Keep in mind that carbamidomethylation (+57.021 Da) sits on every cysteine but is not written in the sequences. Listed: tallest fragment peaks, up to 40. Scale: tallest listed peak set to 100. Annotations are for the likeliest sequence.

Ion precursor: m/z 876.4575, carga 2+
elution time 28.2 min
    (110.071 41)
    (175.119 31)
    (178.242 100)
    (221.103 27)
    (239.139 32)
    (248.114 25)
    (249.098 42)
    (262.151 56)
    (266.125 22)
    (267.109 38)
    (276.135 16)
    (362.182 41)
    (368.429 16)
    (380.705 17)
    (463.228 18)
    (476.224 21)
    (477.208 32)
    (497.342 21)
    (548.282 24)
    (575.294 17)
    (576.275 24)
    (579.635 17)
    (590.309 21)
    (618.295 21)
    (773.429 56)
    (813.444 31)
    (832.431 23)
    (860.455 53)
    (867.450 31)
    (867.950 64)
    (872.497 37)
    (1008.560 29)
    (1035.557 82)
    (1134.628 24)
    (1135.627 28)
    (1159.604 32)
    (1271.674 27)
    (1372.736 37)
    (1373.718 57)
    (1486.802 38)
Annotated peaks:
mz,ion
175.119,y1
773.429,y8
872.497,y9
1035.557,y10
1134.628,y11
1271.674,y12
1372.736,y13
267.109,b2
618.295,b5
249.098,b2-H2O
362.182,b3-H2O
463.228,b4-H2O
590.309,a5
867.450,prec-H2O 2+
867.950,prec-NH3 2+
110.071,immonium H
1135.627,y11 isotope
Ranked matches:
1. HEITHVYVGVGGQSIR, 0.90
Explained intensity: 47%
Cleavages seen: 8 of 15
Protein: Cell division protein FtsA (ftsA, A0A2M8TW97)
Residues: 70-85
Protein's organism: Prevotella intermedia

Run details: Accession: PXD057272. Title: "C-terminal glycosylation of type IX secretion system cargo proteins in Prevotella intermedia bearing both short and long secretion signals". The origin of the sample is Prevotella intermedia ATCC 25611 = DSM 20706. Sample details: strain: ATCC 25611; medium: brain-heart infusion and tryptic soy broth with hemin, vitamin K and cysteine; time: 24 h growth. The protease here was trypsin. Spectra were acquired on Orbitrap Fusion Lumos.